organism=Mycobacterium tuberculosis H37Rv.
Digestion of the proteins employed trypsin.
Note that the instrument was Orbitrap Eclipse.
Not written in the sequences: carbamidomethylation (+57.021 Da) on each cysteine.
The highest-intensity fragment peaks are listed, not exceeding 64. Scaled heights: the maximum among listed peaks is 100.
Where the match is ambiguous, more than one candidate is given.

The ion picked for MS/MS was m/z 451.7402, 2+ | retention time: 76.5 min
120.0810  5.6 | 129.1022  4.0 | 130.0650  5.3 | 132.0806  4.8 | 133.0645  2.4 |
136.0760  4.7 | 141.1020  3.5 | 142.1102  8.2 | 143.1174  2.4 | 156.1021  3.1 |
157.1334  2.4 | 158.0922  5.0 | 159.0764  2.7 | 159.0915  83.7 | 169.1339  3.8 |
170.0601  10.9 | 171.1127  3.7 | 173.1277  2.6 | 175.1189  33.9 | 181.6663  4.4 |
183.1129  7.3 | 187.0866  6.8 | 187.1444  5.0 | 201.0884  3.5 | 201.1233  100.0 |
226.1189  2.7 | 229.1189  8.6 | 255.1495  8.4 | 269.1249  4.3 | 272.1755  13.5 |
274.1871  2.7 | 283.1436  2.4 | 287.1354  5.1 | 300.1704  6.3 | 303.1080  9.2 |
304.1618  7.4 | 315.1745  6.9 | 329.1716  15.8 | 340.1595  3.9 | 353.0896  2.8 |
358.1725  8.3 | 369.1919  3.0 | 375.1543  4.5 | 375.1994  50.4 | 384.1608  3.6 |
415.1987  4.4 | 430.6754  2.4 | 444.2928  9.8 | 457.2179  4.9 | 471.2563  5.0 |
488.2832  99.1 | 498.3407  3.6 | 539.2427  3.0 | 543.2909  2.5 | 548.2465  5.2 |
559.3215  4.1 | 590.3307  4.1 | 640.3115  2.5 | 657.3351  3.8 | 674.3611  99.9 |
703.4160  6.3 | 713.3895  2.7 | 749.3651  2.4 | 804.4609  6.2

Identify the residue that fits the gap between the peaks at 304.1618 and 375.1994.
Subtraction gives 71.0376, which matches the residue mass of alanine (A) (71.0371).

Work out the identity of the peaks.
{"y1 +R": 175.12, "y2 +E": 304.16, "y3 +A": 375.20, "y4 +L": 488.28, "y5 +W": 674.36, "b2 +DL": 229.12, "b3 +W": 415.20, "y1-NH3": 158.09, "y2-NH3": 287.14, "y3-NH3": 358.17, "y4-NH3": 471.26, "y5-NH3": 657.34, "y5-NH3++": 329.17, "a2": 201.12, "int AE": 201.09, "int LW-CO": 272.18, "int LW": 300.17, "immonium W": 159.09}

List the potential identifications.
DLWLAER
Assignment confidence: almost certain

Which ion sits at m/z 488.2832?
m/z 488.2832: y4, the last 4 residues (LAER), charge 1+.